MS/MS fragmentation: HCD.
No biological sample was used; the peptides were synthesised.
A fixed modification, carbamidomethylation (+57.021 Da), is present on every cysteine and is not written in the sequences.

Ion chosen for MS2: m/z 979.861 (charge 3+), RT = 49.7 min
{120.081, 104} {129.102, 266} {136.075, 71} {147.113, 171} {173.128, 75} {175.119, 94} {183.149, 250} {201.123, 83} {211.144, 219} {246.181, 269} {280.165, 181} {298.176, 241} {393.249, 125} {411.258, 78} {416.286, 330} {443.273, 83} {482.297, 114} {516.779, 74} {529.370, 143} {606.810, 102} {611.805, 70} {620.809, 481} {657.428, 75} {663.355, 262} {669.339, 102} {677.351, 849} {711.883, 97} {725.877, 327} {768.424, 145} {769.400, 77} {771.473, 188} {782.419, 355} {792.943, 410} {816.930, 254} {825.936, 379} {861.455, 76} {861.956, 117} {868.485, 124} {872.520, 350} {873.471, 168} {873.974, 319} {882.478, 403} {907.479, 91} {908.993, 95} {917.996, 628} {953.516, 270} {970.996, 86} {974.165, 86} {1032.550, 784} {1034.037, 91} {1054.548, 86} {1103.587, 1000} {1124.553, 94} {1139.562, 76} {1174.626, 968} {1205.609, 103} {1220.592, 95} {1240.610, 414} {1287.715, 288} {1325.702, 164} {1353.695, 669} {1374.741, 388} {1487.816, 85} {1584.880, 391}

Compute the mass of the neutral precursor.
By the relation M = (m/z − 1.00728) × 3, M is 2936.561 Da.

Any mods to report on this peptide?
Nope.

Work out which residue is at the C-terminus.
Lysine (K)

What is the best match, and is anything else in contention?
TKGRPGFYFGELPLSLAACTNQLGIVK 99%

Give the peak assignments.
1103.59,y10
1174.63,y11
677.35,b12^2+
1032.55,y9
1353.70,b12
918.00,b17^2+
620.81,b11^2+
1240.61,b11
792.94,y15^2+
882.48,b16^2+
1584.88,y15
1374.74,y13
825.94,b15^2+
782.42,b14^2+
872.52,y8
416.29,y4
725.88,b13^2+
873.97,b16-H2O^2+ isotope
1287.72,y12
953.52,b18^2+
246.18,y2
129.10,y1-H2O
816.93,b15-H2O^2+
183.15,internal LP-CO
298.18,internal PLS
211.14,internal LP
771.47,y7
280.17,internal PLS-H2O
147.11,y1
873.47,b16-H2O^2+
1325.70,a12
529.37,y5
482.30,internal PLSLA
120.08,Imm-F
908.99,b17-H2O^2+
907.48,b8
1054.55,b9
1487.82,y14
443.27,b4
201.12,internal LS
411.26,internal LPLS
657.43,y6
173.13,internal LS-CO
516.78,y9^2+
136.08,Imm-Y
611.81,b11-H2O^2+

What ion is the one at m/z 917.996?
The identity of the m/z 917.996 peak is b17^2+: the first 17 residues (TKGRPGFYFGELPLSLA), charge 2+.

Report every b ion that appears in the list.
b4, b8, b9, b11, b12, b13, b14, b15, b16, b17 and b18.

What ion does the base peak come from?
Ion: y10. m/z: 1103.587. Corresponds to the last 10 residues (ACTNQLGIVK), charge 1+.